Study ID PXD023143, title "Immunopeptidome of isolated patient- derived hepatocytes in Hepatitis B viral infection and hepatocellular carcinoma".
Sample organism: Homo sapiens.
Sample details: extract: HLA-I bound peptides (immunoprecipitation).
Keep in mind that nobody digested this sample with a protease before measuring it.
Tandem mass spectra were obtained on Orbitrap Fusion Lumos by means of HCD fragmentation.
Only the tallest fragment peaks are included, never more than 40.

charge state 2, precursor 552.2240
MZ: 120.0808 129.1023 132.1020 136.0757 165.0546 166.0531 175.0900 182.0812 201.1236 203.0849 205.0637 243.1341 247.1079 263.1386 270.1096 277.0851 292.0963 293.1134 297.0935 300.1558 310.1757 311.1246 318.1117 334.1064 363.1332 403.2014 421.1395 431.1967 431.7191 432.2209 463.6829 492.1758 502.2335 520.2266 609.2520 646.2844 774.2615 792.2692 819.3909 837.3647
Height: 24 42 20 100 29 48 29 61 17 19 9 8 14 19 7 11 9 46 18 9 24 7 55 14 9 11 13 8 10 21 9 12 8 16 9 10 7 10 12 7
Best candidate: MADIASGM(ox)EY (0.99)
Calculated mass: 1102.4311 Da
Error: +2.1 ppm
Matched intensity: 57%
Bond coverage: 7 of 9
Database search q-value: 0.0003
Species: Homo sapiens
Residues whose order the peaks leave open: M1-A2, S6-G7
Explained peaks:
y1: 182.08
y2: 311.12
b2: 203.08
b3: 318.11
b4: 431.20
b5: 502.23
b7: 646.28
y2-H2O: 293.11
y6-CH4SO: 609.25
y8-CH4SO: 837.36
a2: 175.09
a4: 403.20
precursor-CH4SO++: 520.23
internal GM(ox): 205.06
internal M(ox)E: 277.09
internal SGM(ox): 292.10
internal ADI: 300.16
internal GM(ox)E: 334.11
internal ASGM(ox): 363.13
internal SGM(ox)E: 421.14
imm Y: 136.08